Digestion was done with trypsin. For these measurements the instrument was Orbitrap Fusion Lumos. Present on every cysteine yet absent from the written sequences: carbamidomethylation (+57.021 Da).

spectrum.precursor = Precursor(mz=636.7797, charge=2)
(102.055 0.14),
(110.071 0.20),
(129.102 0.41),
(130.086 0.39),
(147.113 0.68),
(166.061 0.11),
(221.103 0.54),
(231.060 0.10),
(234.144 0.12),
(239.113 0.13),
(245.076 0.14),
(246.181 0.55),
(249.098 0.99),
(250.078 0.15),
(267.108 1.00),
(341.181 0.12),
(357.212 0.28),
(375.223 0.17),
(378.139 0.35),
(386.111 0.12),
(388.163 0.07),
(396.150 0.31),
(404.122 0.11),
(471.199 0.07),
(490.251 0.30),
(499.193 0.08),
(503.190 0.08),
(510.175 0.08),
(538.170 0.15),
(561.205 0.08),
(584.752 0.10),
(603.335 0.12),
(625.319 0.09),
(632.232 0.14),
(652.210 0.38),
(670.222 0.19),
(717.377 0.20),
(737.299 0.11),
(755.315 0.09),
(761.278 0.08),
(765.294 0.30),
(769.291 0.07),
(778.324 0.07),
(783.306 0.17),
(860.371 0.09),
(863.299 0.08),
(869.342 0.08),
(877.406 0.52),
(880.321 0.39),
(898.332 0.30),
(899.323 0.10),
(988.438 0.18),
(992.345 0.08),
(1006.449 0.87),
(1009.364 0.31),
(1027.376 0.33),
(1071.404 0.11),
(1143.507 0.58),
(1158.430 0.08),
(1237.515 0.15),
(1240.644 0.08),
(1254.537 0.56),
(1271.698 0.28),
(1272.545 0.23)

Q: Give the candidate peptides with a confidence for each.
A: EHECNIDEVK
Estimated probability: 99%

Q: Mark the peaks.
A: 267.108 b2, 249.098 b2-H2O, 1006.449 y8, 147.113 y1, 1143.507 y9, 246.181 y2, 877.406 y7, 129.102 y1-H2O, 130.086 y1-NH3, 880.321 b7-H2O, 652.210 b5-H2O, 378.139 b3-H2O, 1027.376 b8, 1009.364 b8-H2O, 396.150 b3, 490.251 y4, 765.294 b6-H2O, 898.332 b7, 357.212 y3-H2O, 1272.545 prec, 110.071 H immonium, 717.377 y6, 670.222 b5, 988.438 y8-H2O, 375.223 y3, 783.306 b6, 538.170 b4-H2O, 245.076 int DE, 102.055 a1, 239.113 a2, 386.111 int ECN-H2O, 603.335 y5, 404.122 int ECN, 755.315 a6, 503.190 int CNID, 388.163 int CNI